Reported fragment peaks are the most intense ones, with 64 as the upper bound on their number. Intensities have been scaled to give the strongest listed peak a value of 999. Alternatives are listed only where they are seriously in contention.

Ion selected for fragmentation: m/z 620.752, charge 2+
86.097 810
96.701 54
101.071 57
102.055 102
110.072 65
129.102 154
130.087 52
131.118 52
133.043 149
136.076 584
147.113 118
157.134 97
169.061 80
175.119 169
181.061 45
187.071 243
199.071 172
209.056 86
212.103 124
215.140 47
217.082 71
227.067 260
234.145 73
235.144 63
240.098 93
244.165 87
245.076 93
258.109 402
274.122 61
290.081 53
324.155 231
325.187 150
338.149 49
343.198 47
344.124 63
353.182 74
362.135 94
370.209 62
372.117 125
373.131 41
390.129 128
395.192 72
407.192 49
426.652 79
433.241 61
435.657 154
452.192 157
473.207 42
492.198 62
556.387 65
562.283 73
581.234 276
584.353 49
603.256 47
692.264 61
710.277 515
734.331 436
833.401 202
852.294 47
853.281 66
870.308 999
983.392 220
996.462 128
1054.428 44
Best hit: EGALC[+57.0215]EENM[+31.9898]R (0.90)
Mods: carbamidomethylation on C5 and dioxidation on M9
Formula: C46H77N15O21S2
Calculated monoisotopic mass: 1239.4860 Da
Matched intensity: 52%
Bond coverage: 8 of 9
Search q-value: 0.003
Species: Homo sapiens
Fragment matches:
86.097 810 L/I immonium
96.701 54 ?
101.071 57 ?
102.055 102 a1
110.072 65 ?
129.102 154 ?
130.087 52 ?
131.118 52 ?
133.043 149 C(cam) immonium
136.076 584 ?
147.113 118 ?
157.134 97 ?
169.061 80 b2-H2O
175.119 169 y1
181.061 45 ?
187.071 243 b2
199.071 172 ?
209.056 86 ?
212.103 124 ?
215.140 47 ?
217.082 71 ?
227.067 260 ?
234.145 73 ?
235.144 63 ?
240.098 93 b3-H2O
244.165 87 ?
245.076 93 ?
258.109 402 b3
274.122 61 int LC[+57.0215]
290.081 53 int C[+57.0215]E
324.155 231 ?
325.187 150 ?
338.149 49 y2
343.198 47 ?
344.124 63 ?
353.182 74 b4-H2O
362.135 94 ?
370.209 62 ?
372.117 125 ?
373.131 41 ?
390.129 128 ?
395.192 72 ?
407.192 49 ?
426.652 79 y6-H2O^2
433.241 61 ?
435.657 154 y6^2
452.192 157 y3
473.207 42 ?
492.198 62 y7^2
556.387 65 ?
562.283 73 ?
581.234 276 y4
584.353 49 ?
603.256 47 ?
692.264 61 y5-H2O
710.277 515 y5
734.331 436 ?
833.401 202 ?
852.294 47 y6-H2O
853.281 66 y6-NH3
870.308 999 y6
983.392 220 y7
996.462 128 ?
1054.428 44 y8

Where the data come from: Organism of origin: Homo sapiens. For digestion, trypsin was used. Recorded with HCD fragmentation (instrument: Q Exactive Plus).